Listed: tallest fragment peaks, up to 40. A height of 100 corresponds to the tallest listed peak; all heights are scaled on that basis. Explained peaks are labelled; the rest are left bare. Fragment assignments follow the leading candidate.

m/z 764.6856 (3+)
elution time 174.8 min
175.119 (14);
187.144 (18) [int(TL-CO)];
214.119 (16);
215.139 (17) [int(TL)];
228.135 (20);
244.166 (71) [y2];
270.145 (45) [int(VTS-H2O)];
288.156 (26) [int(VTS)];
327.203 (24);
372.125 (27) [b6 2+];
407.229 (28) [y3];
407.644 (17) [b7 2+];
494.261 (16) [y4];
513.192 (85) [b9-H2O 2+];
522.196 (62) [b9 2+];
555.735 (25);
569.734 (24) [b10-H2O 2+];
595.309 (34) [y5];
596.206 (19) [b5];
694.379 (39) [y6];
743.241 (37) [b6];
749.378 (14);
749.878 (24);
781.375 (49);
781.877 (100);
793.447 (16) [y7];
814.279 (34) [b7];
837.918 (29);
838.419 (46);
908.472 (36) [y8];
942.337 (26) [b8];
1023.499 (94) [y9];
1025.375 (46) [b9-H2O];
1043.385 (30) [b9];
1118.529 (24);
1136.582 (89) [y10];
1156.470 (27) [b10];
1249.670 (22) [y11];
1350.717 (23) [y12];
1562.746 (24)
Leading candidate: HDNNDM[+15.9949]AQTLLDDVVTSYPK
Reliability: 99%
Formula: C96H150N26O37S | Monoisotopic mass: 2291.0376 Da | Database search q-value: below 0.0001 | Source protein: rRNA biogenesis protein RRP5 (Rrp5, Q9VC94) | Protein positions: 1334-1353 | Organism: Drosophila melanogaster

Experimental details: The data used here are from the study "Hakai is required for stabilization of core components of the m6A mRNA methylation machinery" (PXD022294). Biological source: Drosophila melanogaster. Sample details: strain: S2R+; material: cells; genotype: control knockdown (lacZ dsRNA). enzyme=trypsin. Instrument: Q Exactive Plus (fragmentation by HCD).